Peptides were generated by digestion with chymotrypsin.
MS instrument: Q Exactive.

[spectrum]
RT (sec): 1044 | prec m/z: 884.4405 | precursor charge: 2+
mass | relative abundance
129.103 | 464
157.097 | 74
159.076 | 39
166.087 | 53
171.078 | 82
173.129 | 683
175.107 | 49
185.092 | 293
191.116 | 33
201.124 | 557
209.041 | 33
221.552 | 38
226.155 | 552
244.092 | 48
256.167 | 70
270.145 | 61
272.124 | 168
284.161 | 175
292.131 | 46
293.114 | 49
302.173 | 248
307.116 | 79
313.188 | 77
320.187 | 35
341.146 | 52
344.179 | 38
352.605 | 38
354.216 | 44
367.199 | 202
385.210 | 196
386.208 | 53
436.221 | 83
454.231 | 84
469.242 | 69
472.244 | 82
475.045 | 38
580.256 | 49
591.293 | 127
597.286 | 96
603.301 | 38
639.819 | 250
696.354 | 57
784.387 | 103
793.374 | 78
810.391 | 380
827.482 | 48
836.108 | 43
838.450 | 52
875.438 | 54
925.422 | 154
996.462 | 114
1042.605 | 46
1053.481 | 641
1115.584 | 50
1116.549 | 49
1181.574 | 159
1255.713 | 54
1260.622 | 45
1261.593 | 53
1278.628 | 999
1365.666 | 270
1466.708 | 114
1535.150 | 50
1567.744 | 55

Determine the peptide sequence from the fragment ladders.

The precursor, m/z 884.4405 with charge state 2+, has neutral mass 1766.866 Da.

y series read C-terminus first; origin at water plus a proton (19.018):
y? 597.286: +578.268 = a gap (residues unknown)
y? 696.354: +99.068 = V
y? 810.391: +114.037 = N
y? 925.422: +115.031 = D
y? 996.462: +71.040 = A
y? 1053.481: +57.019 = G
y? 1181.574: +128.093 = K
y? 1278.628: +97.054 = P
y? 1365.666: +87.038 = S
y? 1466.708: +101.042 = T
y? 1567.744: +101.036 = T
Step from the last y ion to MH+: 200.13 = possibly L/I + S, or T + V

b series, N-terminal residue first, counted from a proton (1.007):
b2 201.124: +200.117 = possibly L/I + S, or T + V
b3 302.173: +101.049 = T

Result: [200.117 Da]TTSPKGADNV[578.268 Da], incomplete where a mass is shown.

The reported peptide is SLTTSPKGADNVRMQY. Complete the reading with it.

200.117 = SL (calculated 200.116)
578.268 = RMQY (calculated 578.264)
Its calculated mass is 1766.862 Da, and the precursor gives 1766.866.

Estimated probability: 99%
Peak identities:
157.10,int(SP-CO)
173.13,a2
185.09,int(SP)
201.12,b2
226.16,int(PK)
244.09,int(GAD)
284.16,b3-H2O
292.13,y2-H2O
293.11,y2-NH3
302.17,b3
313.19,int(SPK)
354.22,int(PKGA)
385.21,b4-H2O
469.24,int(PKGAD)
472.24,b5-H2O
580.26,y4-NH3
591.29,y10^2
597.29,y4
639.82,y11^2
696.35,y5
784.39,y14^2
793.37,y6-NH3
810.39,y6
875.44,p-H2O^2
925.42,y7
996.46,y8
1053.48,y9
1181.57,y10
1260.62,y11-H2O
1261.59,y11-NH3
1278.63,y11
1365.67,y12
1466.71,y13
1567.74,y14